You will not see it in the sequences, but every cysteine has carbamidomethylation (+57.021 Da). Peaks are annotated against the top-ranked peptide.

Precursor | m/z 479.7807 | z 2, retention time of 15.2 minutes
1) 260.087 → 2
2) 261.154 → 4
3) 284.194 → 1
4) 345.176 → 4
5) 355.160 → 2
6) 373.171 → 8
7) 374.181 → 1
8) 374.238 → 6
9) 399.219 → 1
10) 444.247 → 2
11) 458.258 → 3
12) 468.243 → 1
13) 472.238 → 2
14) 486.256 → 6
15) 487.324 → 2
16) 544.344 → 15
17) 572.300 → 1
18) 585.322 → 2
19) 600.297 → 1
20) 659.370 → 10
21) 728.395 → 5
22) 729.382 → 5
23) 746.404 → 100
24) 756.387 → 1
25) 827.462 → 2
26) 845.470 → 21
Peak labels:
* 260.087 = internal SDG
* 261.154 = y2
* 284.194 = internal GLI
* 373.171 = internal SDGL
* 374.238 = y3
* 444.247 = a5
* 472.238 = b5
* 487.324 = y4
* 544.344 = y5
* 585.322 = b6
* 659.370 = y6
* 728.395 = y7-H2O
* 729.382 = y7-NH3
* 746.404 = y7
* 827.462 = y8-H2O
* 845.470 = y8
First choice: LVSDGLINK 0.99
Formula: C42H75N11O14; Calculated mass: 957.5495 Da; Error: -2.8 ppm; Backbone bonds with an ion: 7 of 8; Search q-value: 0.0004; Source protein: candidapepsin (DAPK24_013270, A0AAV5R168); Protein positions: 226-234; Taxon: Pichia kluyveri; Observed mass: 957.547 Da; Stretches of unproven order: N8-K9

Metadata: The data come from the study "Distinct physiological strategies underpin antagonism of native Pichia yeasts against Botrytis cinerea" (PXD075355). Species listed for the study: Pichia kudriavzevii and Pichia kluyveri. Digestion was done with trypsin. For these measurements the instrument was timsTOF Pro.